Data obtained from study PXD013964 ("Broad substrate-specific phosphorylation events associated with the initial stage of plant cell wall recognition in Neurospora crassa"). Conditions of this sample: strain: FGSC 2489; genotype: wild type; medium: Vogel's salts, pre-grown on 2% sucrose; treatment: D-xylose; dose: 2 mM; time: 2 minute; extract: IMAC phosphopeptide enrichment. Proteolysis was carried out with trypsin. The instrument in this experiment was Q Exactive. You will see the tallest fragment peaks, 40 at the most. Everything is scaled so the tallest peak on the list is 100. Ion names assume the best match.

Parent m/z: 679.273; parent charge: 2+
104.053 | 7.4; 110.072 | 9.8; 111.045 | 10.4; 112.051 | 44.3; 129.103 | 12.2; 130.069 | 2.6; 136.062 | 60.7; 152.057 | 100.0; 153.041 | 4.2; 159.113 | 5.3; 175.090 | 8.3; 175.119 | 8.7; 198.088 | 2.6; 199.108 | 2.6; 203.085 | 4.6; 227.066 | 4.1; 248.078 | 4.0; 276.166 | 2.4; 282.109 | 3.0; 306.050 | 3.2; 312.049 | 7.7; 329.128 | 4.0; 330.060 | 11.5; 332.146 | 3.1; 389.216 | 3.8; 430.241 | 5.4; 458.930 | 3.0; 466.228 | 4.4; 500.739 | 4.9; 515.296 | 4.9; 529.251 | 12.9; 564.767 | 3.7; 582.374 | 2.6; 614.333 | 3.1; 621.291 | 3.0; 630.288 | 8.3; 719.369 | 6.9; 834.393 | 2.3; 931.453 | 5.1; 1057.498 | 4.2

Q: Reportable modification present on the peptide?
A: Yes. Reportable: phosphorylation on S4.

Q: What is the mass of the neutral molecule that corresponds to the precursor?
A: Multiplying (m/z − 1.00728) by 2 gives a neutral mass of 1356.531 Da.

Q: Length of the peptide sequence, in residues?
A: It contains 12 residues.

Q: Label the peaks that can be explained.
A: y3 at 389.216 | y6 at 719.369 | y7 at 834.393 | y8 at 931.453 | y8++ at 466.228 | b2 at 203.085 | y5-H2O at 614.333 | y9-H3PO4++ at 500.739 | y10-H3PO4 at 1057.498 | y10-H3PO4++ at 529.251 | y11-H3PO4++ at 564.767 | b4-H3PO4 at 329.128 | a2 at 175.090 | precursor-H3PO4++ at 630.288 | immonium M at 104.053

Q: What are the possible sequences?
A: MAGS(ph)PDSKDRVD
Confidence in the match: 90%